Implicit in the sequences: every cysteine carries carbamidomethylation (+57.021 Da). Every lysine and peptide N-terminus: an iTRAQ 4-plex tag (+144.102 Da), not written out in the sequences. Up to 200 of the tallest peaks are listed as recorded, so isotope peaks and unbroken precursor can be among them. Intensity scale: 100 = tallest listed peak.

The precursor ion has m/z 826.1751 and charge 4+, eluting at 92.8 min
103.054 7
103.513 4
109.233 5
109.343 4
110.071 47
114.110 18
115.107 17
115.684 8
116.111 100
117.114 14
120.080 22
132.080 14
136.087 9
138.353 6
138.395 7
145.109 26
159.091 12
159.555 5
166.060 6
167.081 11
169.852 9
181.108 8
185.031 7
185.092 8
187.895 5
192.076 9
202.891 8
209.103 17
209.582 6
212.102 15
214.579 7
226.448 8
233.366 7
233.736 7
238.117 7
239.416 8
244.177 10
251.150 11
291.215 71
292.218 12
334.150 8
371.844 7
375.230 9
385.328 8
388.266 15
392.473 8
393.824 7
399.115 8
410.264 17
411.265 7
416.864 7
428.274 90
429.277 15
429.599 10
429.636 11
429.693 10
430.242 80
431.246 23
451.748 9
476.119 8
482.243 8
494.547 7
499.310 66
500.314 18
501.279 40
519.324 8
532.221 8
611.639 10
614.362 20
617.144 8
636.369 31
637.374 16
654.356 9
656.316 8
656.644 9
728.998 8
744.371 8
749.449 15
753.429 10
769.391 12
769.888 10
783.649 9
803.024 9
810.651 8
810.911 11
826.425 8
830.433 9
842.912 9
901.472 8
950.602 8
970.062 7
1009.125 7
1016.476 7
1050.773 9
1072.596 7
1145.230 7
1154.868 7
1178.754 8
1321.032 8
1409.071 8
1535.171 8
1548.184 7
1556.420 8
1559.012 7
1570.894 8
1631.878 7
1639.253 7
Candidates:
1. VADALTN[+0.9840]AVAHVDDM[+15.9949]PNALSALSDLHAHK | favoured, 75%
2. VADALTN[+0.9840]AVAHVDDMP[+15.9949]NALSALSDLHAHK | outside chance, 20%
The site of the modification is ambiguous.
Protein: Hemoglobin subunit alpha (HBA1, P69905); Location: 63-91; Taxon: Homo sapiens
Interpreted peaks under the best match: 116.111 (reporter) | 428.274 (y2) | 430.242 (b3) | 291.215 (y1) | 499.310 (y3) | 110.071 (imm H) | 501.279 (b4) | 636.369 (y4) | 145.109 (tag ion) | 431.246 (b3 M+1) | 614.362 (b5) | 500.314 (y3 M+1) | 114.110 (reporter) | 410.264 (y2-H2O) | 115.107 (reporter) | 209.103 (internal AH) | 637.374 (y4 M+1) | 429.277 (y2 M+1) | 749.449 (y5) | 212.102 (internal PN) | 117.114 (reporter) | 769.391 (b14++) | 292.218 (y1 M+1) | 251.150 (internal LH) | 244.177 (b1) | 769.888 (b14++ M+1) | 654.356 (b12++) | 375.230 (y5++) | 830.433 (b7) | 901.472 (b8) | 744.371 (y19+++) | 181.108 (internal AH-CO) | 411.265 (y2-H2O M+1)

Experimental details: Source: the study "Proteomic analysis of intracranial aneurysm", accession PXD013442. Derived from Homo sapiens. Recorded for this sample: material: brain vessel tissue; groups in itraq mix: control and three intracranial aneurysm subgroups (pooled). Proteolytic enzyme: trypsin. For these measurements the instrument was LTQ Orbitrap and fragmentation was done by HCD.